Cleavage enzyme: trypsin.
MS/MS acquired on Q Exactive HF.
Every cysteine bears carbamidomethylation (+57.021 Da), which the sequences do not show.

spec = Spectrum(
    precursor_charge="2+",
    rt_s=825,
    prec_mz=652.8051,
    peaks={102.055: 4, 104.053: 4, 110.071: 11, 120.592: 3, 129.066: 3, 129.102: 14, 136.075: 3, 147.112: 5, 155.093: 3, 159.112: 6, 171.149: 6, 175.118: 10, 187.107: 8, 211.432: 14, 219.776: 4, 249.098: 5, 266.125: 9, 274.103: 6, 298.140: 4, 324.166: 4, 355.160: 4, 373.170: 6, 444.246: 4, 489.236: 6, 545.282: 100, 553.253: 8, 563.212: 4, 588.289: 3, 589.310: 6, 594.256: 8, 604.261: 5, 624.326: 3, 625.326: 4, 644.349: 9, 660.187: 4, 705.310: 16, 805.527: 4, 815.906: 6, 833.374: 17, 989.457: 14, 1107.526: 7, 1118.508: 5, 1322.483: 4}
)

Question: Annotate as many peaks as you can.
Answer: 833.374 = y7+, 705.310 = y6+, 989.457 = y9+, 175.118 = y1+, 187.107 = b2+, 489.236 = y4+, 373.170 = b4+, 159.112 = a2+, 274.103 = SEG internal, 604.261 = y5+, 1118.508 = y10+, 355.160 = b4-H2O+, 298.140 = b3-H2O+, 102.055 = imm E

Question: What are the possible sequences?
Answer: VSEGVQTDGEQR
Confidence: 99%

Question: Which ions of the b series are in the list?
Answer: b2 and b4.

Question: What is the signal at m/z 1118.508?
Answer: The ion at m/z 1118.508 is y10+, corresponding to the last 10 residues (EGVQTDGEQR), charge 1+.

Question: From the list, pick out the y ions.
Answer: y1, y4, y5, y6, y7, y9 and y10.